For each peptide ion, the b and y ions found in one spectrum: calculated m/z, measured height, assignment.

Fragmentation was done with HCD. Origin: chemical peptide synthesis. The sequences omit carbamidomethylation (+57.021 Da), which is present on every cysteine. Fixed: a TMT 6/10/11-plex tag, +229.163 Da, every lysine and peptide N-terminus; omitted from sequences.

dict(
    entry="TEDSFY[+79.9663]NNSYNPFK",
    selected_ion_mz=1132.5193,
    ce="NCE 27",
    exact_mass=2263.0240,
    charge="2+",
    mz=[331.218, 376.276, 460.260, 523.344, 575.287, 620.397, 662.319, 734.440, 809.388, 897.503, 984.535, 1052.417, 1098.578, 1166.460, 1212.621, 1280.503, 1367.535, 1455.651, 1530.599, 1644.642, 1689.751, 1888.763],
    rel=[100, 450, 230, 50, 969, 999, 110, 330, 100, 90, 130, 40, 100, 70, 70, 70, 50, 80, 50, 300, 300, 50],
    assignment=["b_1", "y_1", "b_2", "y_2", "b_3", "y_3", "b_4", "y_4", "b_5", "y_5", "y_6", "b_6", "y_7", "b_7", "y_8", "b_8", "b_9", "y_9", "b_10", "b_11", "y_11", "b_13"]
)

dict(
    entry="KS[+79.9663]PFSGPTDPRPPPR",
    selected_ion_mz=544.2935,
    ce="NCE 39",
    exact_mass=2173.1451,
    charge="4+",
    mz=[175.119, 233.642, 272.172, 294.218, 311.693, 360.219, 369.224, 377.717, 466.277, 499.777, 622.378, 728.368],
    rel=[50, 10, 20, 10, 10, 999, 20, 30, 210, 10, 10, 40],
    assignment=["y_1", "y_4²⁺", "y_2", "b_1²⁺", "y_5²⁺", "y_6²⁺", "y_3", "b_2²⁺", "y_4", "b_4²⁺", "y_5", "b_9²⁺"]
)

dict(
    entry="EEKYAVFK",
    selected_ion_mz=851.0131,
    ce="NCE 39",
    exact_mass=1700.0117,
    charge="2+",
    mz=[359.213, 376.276, 488.255, 504.792, 523.344, 540.310, 589.845, 607.389, 622.413, 663.379, 671.910, 693.450, 845.513, 856.513, 1008.577, 1079.614, 1178.682, 1213.771, 1325.751, 1342.813],
    rel=[529, 999, 500, 140, 999, 410, 230, 300, 480, 100, 420, 589, 759, 430, 579, 789, 509, 100, 210, 100],
    assignment=["b_1", "y_1", "b_2", "b_4²⁺", "y_2", "b_5²⁺", "b_6²⁺", "y_6²⁺", "y_3", "b_7²⁺", "y_7²⁺", "y_4", "b_3", "y_5", "b_4", "b_5", "b_6", "y_6", "b_7", "y_7"]
)

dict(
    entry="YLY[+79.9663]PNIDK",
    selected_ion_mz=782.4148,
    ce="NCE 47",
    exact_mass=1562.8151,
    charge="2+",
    mz=[376.276, 393.234, 491.303, 506.318, 604.387, 718.430, 749.347, 815.482, 960.443],
    rel=[539, 999, 130, 440, 60, 30, 90, 110, 20],
    assignment=["y_1", "b_1", "y_2", "b_2", "y_3", "y_4", "b_3", "y_5", "b_5"]
)

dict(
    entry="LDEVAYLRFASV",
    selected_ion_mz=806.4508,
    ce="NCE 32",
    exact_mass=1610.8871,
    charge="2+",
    mz=[205.118, 343.254, 458.281, 579.325, 587.324, 595.343, 668.877, 686.392, 692.409, 704.395, 747.911, 757.429, 855.472, 920.493, 926.509, 1025.578, 1033.577, 1154.620, 1269.647],
    rel=[70, 180, 420, 30, 200, 200, 60, 130, 50, 60, 110, 999, 60, 140, 100, 120, 50, 160, 90],
    assignment=["y_2", "b_1", "b_2", "y_5", "b_3", "b_8²⁺", "b_9²⁺", "b_4", "y_6", "b_10²⁺", "b_11²⁺", "b_5", "y_7", "b_6", "y_8", "y_9", "b_7", "y_10", "y_11"]
)

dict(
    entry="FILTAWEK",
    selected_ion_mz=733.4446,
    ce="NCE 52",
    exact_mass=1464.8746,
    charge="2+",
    mz=[376.276, 377.239, 490.323, 505.318, 603.407, 691.398, 704.454, 762.435, 775.492],
    rel=[190, 999, 350, 80, 150, 30, 70, 20, 20],
    assignment=["y_1", "b_1", "b_2", "y_2", "b_3", "y_3", "b_4", "y_4", "b_5"]
)

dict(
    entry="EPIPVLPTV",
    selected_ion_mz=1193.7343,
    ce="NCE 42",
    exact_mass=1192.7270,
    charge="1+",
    mz=[219.134, 316.187, 359.213, 429.271, 456.266, 569.350, 666.402, 765.471],
    rel=[90, 140, 999, 10, 859, 490, 80, 80],
    assignment=["y_2", "y_3", "b_1", "y_4", "b_2", "b_3", "b_4", "b_5"]
)

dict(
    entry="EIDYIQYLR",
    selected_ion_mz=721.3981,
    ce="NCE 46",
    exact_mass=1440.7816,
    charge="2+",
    mz=[175.119, 288.203, 359.213, 451.266, 472.297, 579.325, 587.324, 692.409, 750.387, 855.472, 863.471, 970.499, 991.530, 1083.583],
    rel=[370, 60, 320, 40, 90, 30, 999, 20, 360, 150, 110, 20, 30, 20],
    assignment=["y_1", "y_2", "b_1", "y_3", "b_2", "y_4", "b_3", "y_5", "b_4", "y_6", "b_5", "y_7", "b_6", "y_8"]
)

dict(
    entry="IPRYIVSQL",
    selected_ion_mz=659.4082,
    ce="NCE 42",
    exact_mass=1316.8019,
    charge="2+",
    mz=[132.102, 260.160, 343.254, 347.193, 380.239, 436.781, 486.316, 488.285, 529.832, 559.345, 593.861, 596.408, 759.471, 872.556, 878.509, 971.624, 975.562, 1058.656, 1186.715],
    rel=[120, 60, 999, 60, 210, 240, 130, 20, 190, 10, 140, 70, 90, 80, 20, 50, 450, 60, 10],
    assignment=["y_1", "y_2", "b_1", "y_3", "b_4²⁺", "b_5²⁺", "b_6²⁺", "y_8²⁺", "b_7²⁺", "y_5", "b_8²⁺", "b_3", "b_4", "b_5", "y_7", "b_6", "y_8", "b_7", "b_8"]
)

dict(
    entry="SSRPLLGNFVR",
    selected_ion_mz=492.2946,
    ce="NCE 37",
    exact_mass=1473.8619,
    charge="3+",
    mz=[175.119, 274.187, 280.671, 317.202, 385.740, 404.234, 421.256, 442.282, 458.274, 470.793, 527.814, 535.299, 579.841, 592.320, 601.348, 650.882, 705.404, 818.488, 915.541, 1054.621, 1201.689],
    rel=[739, 50, 420, 90, 60, 150, 220, 40, 50, 100, 999, 80, 60, 709, 500, 200, 490, 150, 549, 90, 30],
    assignment=["y_1", "y_2", "b_3²⁺", "b_1", "b_5²⁺", "b_2", "y_3", "b_6²⁺", "y_8²⁺", "b_7²⁺", "b_8²⁺", "y_4", "y_10²⁺", "y_5", "b_9²⁺", "b_10²⁺", "y_6", "y_7", "y_8", "b_8", "b_9"]
)

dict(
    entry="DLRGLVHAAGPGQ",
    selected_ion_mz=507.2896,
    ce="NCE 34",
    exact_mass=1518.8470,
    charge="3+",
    mz=[147.076, 204.098, 301.151, 336.206, 345.197, 358.172, 392.748, 429.209, 442.282, 458.281, 500.246, 510.811, 546.330, 581.848, 588.336, 610.359, 637.305, 658.885, 687.396, 883.556],
    rel=[410, 160, 300, 20, 470, 180, 50, 30, 280, 20, 20, 919, 669, 529, 50, 999, 20, 30, 140, 60],
    assignment=["y_1", "y_2", "y_3", "b_4²⁺", "b_1", "y_4", "b_5²⁺", "y_5", "b_6²⁺", "b_2", "y_6", "b_7²⁺", "b_8²⁺", "b_9²⁺", "y_12²⁺", "b_10²⁺", "y_7", "b_11²⁺", "b_12²⁺", "b_6"]
)